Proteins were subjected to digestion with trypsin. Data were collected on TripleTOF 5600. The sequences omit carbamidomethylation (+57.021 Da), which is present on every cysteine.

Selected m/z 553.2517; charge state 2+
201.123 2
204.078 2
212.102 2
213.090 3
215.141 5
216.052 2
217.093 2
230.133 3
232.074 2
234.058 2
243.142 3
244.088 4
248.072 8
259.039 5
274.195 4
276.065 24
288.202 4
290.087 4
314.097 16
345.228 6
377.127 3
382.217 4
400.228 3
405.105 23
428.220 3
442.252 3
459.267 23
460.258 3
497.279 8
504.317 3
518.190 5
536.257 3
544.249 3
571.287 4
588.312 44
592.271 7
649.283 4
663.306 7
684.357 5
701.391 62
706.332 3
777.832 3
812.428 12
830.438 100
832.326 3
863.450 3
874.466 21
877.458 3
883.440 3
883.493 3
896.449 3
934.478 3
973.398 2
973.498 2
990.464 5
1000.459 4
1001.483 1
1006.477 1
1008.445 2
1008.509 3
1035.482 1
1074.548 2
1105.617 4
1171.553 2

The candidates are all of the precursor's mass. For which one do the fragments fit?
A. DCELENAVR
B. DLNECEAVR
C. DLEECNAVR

Option: A; peptide: DCELENAVR.

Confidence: confident, 99%
Labelled peaks:
230.133 → y4++
248.072 → a2
276.065 → b2
345.228 → y3
405.105 → b3
459.267 → y4
518.190 → b4
544.249 → parent-H2O++
571.287 → y5-NH3
588.312 → y5
684.357 → y6-NH3
701.391 → y6
812.428 → y7-H2O
830.438 → y7
832.326 → b7
990.464 → y8